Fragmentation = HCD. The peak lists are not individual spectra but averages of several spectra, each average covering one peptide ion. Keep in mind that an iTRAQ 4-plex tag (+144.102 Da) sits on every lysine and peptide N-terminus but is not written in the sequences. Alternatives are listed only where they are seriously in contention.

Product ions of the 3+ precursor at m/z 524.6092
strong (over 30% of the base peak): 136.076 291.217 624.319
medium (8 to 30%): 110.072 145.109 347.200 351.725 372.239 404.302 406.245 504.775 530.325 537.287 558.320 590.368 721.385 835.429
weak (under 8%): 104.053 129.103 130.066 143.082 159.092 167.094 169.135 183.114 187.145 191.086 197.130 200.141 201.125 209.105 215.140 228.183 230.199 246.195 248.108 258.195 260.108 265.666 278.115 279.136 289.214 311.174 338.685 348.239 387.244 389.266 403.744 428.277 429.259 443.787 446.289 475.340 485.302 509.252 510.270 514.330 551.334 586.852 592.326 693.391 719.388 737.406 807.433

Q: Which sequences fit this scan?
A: LGGWYNISMDK
ID confidence: 99%
Runners-up: none

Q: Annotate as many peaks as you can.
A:
104.053	immonium M
136.076	immonium Y
145.109	intact tag
159.092	immonium W
183.114	internal IS-18
201.125	internal IS
230.199	a(1)
258.195	b(1)
278.115	internal YN
291.217	y(1)
372.239	b(3)
406.245	y(2)
530.325	a(4)
537.287	y(3)
558.320	b(4)
624.319	y(4)
693.391	a(5)
719.388	y(5)-18
721.385	b(5)
737.406	y(5)
807.433	a(6)
835.429	b(6)

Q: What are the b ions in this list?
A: b1, b3, b4, b5 and b6.

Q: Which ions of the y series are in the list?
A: y1, y2, y3, y4 and y5.